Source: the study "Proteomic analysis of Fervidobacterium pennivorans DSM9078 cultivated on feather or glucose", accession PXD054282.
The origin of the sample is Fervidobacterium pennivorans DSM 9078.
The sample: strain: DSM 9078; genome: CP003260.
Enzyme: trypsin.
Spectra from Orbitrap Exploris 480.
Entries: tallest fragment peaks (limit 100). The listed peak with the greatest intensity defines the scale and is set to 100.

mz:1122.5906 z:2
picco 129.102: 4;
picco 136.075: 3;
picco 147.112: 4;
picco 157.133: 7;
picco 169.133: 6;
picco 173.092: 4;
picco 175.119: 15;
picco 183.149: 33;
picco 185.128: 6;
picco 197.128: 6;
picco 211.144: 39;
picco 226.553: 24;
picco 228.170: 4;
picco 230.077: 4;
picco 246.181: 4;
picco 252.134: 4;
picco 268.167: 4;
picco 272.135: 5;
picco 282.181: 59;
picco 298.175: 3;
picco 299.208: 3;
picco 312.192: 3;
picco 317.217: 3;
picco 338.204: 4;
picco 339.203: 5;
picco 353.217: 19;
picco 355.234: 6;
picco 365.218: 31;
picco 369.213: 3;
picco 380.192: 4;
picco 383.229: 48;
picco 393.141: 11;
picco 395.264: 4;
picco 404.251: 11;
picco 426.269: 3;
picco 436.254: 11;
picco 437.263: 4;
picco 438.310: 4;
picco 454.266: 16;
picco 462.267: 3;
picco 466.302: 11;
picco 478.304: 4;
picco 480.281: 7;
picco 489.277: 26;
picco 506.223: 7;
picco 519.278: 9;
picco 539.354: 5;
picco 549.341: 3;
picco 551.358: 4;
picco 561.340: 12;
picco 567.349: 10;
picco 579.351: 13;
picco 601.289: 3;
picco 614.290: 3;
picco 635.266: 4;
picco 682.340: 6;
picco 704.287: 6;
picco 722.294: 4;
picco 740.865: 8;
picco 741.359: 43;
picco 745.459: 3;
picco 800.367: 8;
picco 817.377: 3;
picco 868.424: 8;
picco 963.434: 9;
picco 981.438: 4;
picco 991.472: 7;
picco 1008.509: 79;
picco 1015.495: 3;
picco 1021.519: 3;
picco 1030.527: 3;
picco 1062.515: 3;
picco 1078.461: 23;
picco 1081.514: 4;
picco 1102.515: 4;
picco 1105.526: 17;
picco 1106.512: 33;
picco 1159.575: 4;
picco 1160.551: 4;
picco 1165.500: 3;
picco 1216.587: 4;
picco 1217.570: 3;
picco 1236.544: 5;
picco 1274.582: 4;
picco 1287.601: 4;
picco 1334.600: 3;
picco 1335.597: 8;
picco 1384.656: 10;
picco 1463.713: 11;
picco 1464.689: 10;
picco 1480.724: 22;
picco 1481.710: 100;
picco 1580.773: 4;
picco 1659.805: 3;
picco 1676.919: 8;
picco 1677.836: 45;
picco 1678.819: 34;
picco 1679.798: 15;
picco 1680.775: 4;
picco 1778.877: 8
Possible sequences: {"AIPLATPVPPANSFWYN(+0.98)SAVK": "confident, 99%"}
PTMs: deamidation on N17
Molecular formula: C107H158N24O29
Theoretical neutral mass: 2243.1627 Da
Matched intensity: 47%
Bond coverage: 18 of 20
Precursor neutral mass: 2243.167 Da
Peak assignments:
  129.102 y1-H2O
  136.075 Y immonium
  147.112 y1
  157.133 a2
  185.128 b2
  228.170 y2-H2O
  246.181 y2
  282.181 b3
  298.175 internal-TPV
  299.208 y3-H2O
  317.217 y3
  365.218 internal-VPPA
  369.213 internal-ATPV
  380.192 internal-PPAN
  383.229 internal-PLAT
  395.264 b4
  404.251 y4
  438.310 a5
  462.267 internal-PVPPA
  466.302 b5
  480.281 internal-PLATP
  519.278 y5
  539.354 a6
  549.341 b6-H2O
  567.349 b6
  579.351 internal-PLATPV
  614.290 internal-PPANSF
  682.340 y6
  741.359 y13^2
  745.459 b8-H2O
  868.424 y7
  1015.495 y8
  1021.519 y19-H2O^2
  1030.527 y19^2
  1102.515 y9
  1287.601 y11
  1384.656 y12
  1463.713 y13-H2O
  1464.689 y13-NH3
  1481.710 y13
  1580.773 y14
  1659.805 y15-H2O
  1677.836 y15
  1778.877 y16